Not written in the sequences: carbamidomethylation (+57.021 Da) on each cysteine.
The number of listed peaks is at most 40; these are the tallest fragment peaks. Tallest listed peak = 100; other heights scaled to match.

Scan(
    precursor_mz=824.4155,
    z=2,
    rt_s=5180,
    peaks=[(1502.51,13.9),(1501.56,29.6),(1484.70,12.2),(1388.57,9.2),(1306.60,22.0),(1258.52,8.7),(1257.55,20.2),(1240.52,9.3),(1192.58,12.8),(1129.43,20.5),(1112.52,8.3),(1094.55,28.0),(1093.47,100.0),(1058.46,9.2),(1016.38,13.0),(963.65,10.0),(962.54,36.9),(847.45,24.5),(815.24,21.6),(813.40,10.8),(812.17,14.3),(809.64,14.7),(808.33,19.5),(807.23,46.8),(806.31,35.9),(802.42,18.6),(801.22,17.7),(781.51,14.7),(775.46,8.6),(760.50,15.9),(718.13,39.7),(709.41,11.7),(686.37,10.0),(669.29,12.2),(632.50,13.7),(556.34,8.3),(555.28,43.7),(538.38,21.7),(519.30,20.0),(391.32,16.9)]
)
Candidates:
1) NVQNVMDSQLQMLK (prob. 0.99)
Modified residues: none; Elemental formula: C68H118N20O23S2; Error: +2.7 ppm; Matched intensity: 75%; Bonds covered: 12 of 13; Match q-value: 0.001; From protein: eIF-2-alpha kinase GCN2 (GCN2, P15442); Organism: Saccharomyces cerevisiae; Observed mass: 1646.816 Da; Stretches of unproven order: N1-V2
Fragment matches: y3 = 391.32, y4 = 519.30, y5 = 632.50, y6 = 760.50, y7 = 847.45, y8 = 962.54, y9 = 1093.47, y10 = 1192.58, y11 = 1306.60, y12++ = 718.13, b5 = 555.28, b6 = 686.37, b7 = 801.22, b9 = 1016.38, b10 = 1129.43, b11 = 1257.55, b12 = 1388.57, b13 = 1501.56, b6-NH3 = 669.29, b10-NH3 = 1112.52, b11-NH3 = 1240.52, b13-NH3 = 1484.70, b5-NH3 or y9-H2O++ = 538.38, p-H2O++ = 815.24, b5 M+1 = 556.34, y8 M+1 = 963.65, y9 M+1 = 1094.55, b11 M+1 = 1258.52, b13 M+1 = 1502.51

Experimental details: Biological source: Saccharomyces cerevisiae. Conditions of this sample: material: daughter cells; treatment: alpha-factor synchronization; time: one cell cycle after G1 release; fraction: fraction 8. The proteins had been digested by trypsin. The peptides were measured on LTQ Orbitrap. MS2 resolution: low (0.5 m/z tolerance).